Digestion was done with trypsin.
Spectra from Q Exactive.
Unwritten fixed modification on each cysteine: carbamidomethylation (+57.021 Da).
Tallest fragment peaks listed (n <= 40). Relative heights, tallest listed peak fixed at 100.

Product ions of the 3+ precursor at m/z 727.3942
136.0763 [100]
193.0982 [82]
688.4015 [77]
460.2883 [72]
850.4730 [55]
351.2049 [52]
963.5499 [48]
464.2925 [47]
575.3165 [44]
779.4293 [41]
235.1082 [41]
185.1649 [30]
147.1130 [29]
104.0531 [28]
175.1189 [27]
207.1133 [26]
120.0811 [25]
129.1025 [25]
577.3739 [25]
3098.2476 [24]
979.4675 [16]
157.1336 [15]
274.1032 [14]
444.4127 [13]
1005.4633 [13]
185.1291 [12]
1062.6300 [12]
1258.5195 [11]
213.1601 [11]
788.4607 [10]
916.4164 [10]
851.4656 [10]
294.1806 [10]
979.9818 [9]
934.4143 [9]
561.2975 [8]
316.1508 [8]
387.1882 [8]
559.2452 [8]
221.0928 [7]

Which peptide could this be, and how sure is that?
1) YAVGVANGSDALVIASDILGFK (confidence 0.99)

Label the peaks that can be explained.
  120.08 immonium F
  129.10 y1-H2O
  136.08 immonium Y
  147.11 y1
  157.13 int. AL-CO
  185.13 int. AL
  185.16 int. LV-CO
  207.11 a2
  213.16 int. LV
  235.11 b2
  274.10 int. SDA
  294.18 y2
  316.15 int. SDI
  351.20 y3
  387.19 int. SDAL
  464.29 y4
  561.30 b6
  577.37 y5
  779.43 y7
  850.47 y8
  916.42 b10-H2O
  934.41 b10
  963.55 y9
  1005.46 b11
  1062.63 y10

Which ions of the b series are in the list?
b2, b6, b10 and b11.

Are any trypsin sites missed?
None present.